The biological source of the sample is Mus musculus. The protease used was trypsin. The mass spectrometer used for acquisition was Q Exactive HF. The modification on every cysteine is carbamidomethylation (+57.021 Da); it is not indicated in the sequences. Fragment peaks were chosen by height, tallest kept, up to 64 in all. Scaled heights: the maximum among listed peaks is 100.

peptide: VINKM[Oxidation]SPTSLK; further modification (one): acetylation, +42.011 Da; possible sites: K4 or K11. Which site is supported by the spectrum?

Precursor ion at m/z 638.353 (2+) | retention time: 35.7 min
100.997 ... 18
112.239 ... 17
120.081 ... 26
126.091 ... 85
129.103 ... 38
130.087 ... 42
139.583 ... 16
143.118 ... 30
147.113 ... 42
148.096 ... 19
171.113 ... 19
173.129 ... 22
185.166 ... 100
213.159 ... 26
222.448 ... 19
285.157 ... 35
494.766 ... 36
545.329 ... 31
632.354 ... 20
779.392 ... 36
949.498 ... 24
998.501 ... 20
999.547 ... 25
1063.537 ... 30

The location is K4: VINK[Acetyl]M[Oxidation]SPTSLK. Checked against y1 at 147.113, y5 at 545.329 and y7 at 779.392: K4 fits, no fit for K11.

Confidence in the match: 0.99
Peak annotations:
mz,ion
126.09,imm. K(ac)-NH3
129.10,y1-H2O
130.09,y1-NH3
143.12,imm. K(ac)
147.11,y1
185.17,a2
213.16,b2
545.33,y5
632.35,y6
779.39,y7
949.50,y8
998.50,b9-H2O
999.55,y9-CH4SO
1063.54,y9